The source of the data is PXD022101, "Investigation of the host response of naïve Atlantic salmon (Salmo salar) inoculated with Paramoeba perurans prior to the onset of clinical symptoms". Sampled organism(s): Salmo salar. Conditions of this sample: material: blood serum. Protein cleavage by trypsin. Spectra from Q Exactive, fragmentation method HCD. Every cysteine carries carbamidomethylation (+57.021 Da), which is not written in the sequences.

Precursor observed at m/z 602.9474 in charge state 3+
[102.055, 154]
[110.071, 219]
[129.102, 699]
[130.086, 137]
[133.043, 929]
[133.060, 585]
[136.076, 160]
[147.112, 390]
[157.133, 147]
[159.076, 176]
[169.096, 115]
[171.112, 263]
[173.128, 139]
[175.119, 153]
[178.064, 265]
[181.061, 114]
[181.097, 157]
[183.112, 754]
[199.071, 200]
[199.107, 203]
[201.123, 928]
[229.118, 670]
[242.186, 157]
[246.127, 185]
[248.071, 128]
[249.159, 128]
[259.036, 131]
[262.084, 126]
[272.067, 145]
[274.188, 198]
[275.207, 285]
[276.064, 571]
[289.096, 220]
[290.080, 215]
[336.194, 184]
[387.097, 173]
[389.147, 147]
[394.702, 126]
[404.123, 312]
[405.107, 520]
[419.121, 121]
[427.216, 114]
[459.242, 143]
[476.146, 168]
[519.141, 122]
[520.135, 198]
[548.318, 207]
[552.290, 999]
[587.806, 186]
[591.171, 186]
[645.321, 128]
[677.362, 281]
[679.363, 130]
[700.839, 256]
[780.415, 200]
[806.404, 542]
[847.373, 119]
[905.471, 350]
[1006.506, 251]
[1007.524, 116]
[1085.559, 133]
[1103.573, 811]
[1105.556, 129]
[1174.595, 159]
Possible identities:
1. IDCQ[+0.9840]DAPTVEECIKK: 95%
Modifications: deamidation on Q4; Molecular formula: C74H123N19O29S2; Error: +1.6 ppm; Matched intensity: 66%; Bond coverage: 12 of 14; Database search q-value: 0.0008; Measured neutral mass: 1805.820 Da; Order taken from the database: P7-T8, C12-I13
Annotation: 147.112 y1; 275.207 y2; 548.318 y4; 677.362 y5; 806.404 y6; 905.471 y7; 1103.573 y9; 552.290 y9^2+; 1174.595 y10; 587.806 y10^2+; 645.321 y11^2+; 847.373 y14^2+; 229.118 b2; 389.147 b3; 129.102 y1-18; 130.086 y1-17; 394.702 y6-18^2+; 1085.559 y9-18; 700.839 y12-18^2+; 201.123 a2; 169.096 int AP; 171.112 int PT-28; 181.097 int PT-18; 199.107 int PT; 242.186 int IK; 248.071 int DC-28; 262.084 int CQ[+0.9840]-28; 276.064 int DC; 290.080 int CQ[+0.9840]; 405.107 int DCQ[+0.9840]; 419.121 int EEC; 427.216 int PTVE; 520.135 int DCQ[+0.9840]D; 102.055 imm. E; 133.043 imm. C(cam)